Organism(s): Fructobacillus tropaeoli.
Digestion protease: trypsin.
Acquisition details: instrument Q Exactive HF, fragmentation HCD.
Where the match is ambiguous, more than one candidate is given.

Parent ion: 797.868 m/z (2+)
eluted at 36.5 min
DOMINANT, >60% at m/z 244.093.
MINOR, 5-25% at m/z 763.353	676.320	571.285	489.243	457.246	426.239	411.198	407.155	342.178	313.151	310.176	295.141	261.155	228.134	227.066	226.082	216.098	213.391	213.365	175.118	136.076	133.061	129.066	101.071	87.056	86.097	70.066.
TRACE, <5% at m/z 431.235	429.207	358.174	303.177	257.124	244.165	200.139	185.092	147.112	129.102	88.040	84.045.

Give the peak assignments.
175.118: y1 +R
303.177: y2 +Q
431.235: y3 +Q
676.320: y6 +GGM
763.353: y7 +S
244.093: b2 +DQ
407.155: b3 +Y
226.082: b2-H2O
227.066: b2-NH3
88.040: a1
216.098: a2
185.092: int. PS
257.124: int. QQ
295.141: int. PSQ-H2O
313.151: int. PSQ
70.066: immonium P
84.045: immonium Q-NH3
86.097: immonium L/I
101.071: immonium Q
136.076: immonium Y

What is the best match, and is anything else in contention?
DQYPSQLSGGMQQR
Certainty: 0.99
Other candidates: -

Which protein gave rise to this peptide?
Quaternary amine transport ATP-binding protein (R53137_KAKDMLNK_01397, A0ABM9N0D8), residues 158 to 171; number of other genes with the same peptide: 1.

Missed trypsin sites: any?
Zero.

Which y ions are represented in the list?
y1, y2, y3, y6 and y7.

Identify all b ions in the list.
b2 and b3.